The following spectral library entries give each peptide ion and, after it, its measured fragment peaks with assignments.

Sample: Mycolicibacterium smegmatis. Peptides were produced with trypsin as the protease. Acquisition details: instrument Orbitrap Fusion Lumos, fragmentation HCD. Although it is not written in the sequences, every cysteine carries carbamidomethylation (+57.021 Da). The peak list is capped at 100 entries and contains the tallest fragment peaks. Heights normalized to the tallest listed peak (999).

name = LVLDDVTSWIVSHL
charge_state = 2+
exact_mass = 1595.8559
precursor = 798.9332
#MZ Int. annotation
142.529 114
149.045 120
152.592 112
178.224 232
183.803 130
185.164 999 a2
213.159 594 b2
216.127 114
294.881 137
298.057 128
344.144 371 int LDD
356.190 228 y3
389.105 141
442.383 128
443.210 173 int VLDD
455.259 265 y4
470.418 174
493.545 140
556.296 165 b5
568.343 168 y5
569.918 140
664.533 153
692.345 143
731.422 139
841.449 340 y7
942.498 262 y8
1271.618 323 y11
Conf.: 0.99

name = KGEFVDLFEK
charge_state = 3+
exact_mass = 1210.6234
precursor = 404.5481
#MZ Int. annotation
120.080 542 immonium F
129.102 318 y1-H2O
130.086 202 y1-NH3
147.112 430 y1
159.112 63
186.123 95 b2
201.123 330 int DL-CO
229.117 213 int DL
249.122 165 int EF-CO
258.144 430 y2-H2O
276.154 291 y2
277.117 203 int EF
315.165 190 b3
333.191 130
334.139 85 int GEF
366.015 60
376.186 107 int EFV
387.200 93
423.222 571 y3
434.238 185 a4
444.223 197 b4-H2O
462.233 999 b4
533.306 62 a5
536.306 226 y4
543.290 24 b5-H2O
561.301 137 b5
633.322 102 y5-H2O
634.316 37
651.332 444 y5
676.328 245 b6
732.395 10 y6-H2O
750.402 16 y6
789.412 10 b7
Conf.: 0.99

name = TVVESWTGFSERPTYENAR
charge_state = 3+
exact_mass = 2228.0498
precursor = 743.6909
#MZ Int. annotation
159.091 30 immonium W
173.128 683 a2
175.118 22 y1
201.123 560 b2
229.117 103 int VE
242.878 22
255.169 25
299.060 37
300.191 92 b3
316.149 49 int VES
330.602 22
360.198 25 y3
503.756 69 y8++
551.798 26
565.728 24
595.658 24
611.792 60 y10++
671.312 31
685.326 25 y11++
685.828 36 y11++ M+1
694.666 23
713.837 315 y12++
735.388 94
764.360 446 y13++
850.404 94 y7
857.399 306 y14++
892.409 44 y15-NH3++
900.915 662 y15++
901.417 797 y15++ M+1
965.437 713 y16++
1006.467 85
1014.971 999 y17++
1856.952 26
Conf.: 0.99

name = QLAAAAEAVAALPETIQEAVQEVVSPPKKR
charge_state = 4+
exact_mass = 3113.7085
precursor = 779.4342
#MZ Int. annotation
175.118 27 y1
178.209 19
197.128 18
214.154 20 a2
227.102 31 int PE
242.149 23 b2
272.121 15 int AAE
296.159 22 b3-NH3
310.138 18 int PET-H2O
328.149 44 int PET
354.686 29
363.691 108
367.196 32 b4-NH3
413.225 246
439.738 75
448.744 320
484.262 83
509.270 34 b6-NH3
513.264 27
526.296 15 b6
528.358 13 y4
569.292 14 int PETIQ
584.302 30
625.412 167 y5
655.337 74 b7
673.372 36
679.041 197 y18+++
708.364 54 b8-H2O
709.353 48 b8-NH3
712.443 91 y6
726.375 195 b8
797.946 39 y14++
811.511 52 y7
825.442 72 b9
868.441 44
879.456 36 b10-NH3
896.480 75 b10
905.012 77 y16++
967.516 81 b11
1018.058 999 y18++
1074.600 72 y19++
1110.118 80 y20++
1145.639 63 y21++
1167.680 63 y10
1224.603 20
1266.746 19 y11
1337.786 39 y12
1410.713 18
1466.811 17
1577.841 12
1594.870 15 y14
Conf.: 0.99

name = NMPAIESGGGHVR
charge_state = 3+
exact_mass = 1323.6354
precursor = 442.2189
#MZ Int. annotation
141.102 368 int PA-CO
153.065 211
157.133 185
169.097 843 int PA
170.092 999
175.118 110 y1
215.138 76 int IE-CO
218.095 559 a2
243.133 109 int IE
246.090 124 b2
274.186 67 y2
282.180 194 int PAI
335.174 128 y7++
360.524 419 y11+++
390.690 204 y8-H2O++
399.695 77 y8++
411.222 96 int PAIE
456.237 134 y9++
468.266 47 y4
491.756 119 y10++
525.288 117 y5
540.282 260 y11++
582.309 350 y6
607.219 27
651.330 35 y7-H2O
652.317 29 y7-NH3
669.340 874 y7
737.354 12
780.373 115 y8-H2O
798.382 819 y8
806.381 14
875.445 12
893.455 13 y9-H2O
894.448 24 y9-NH3
911.466 438 y9
982.503 215 y10
Conf.: 0.99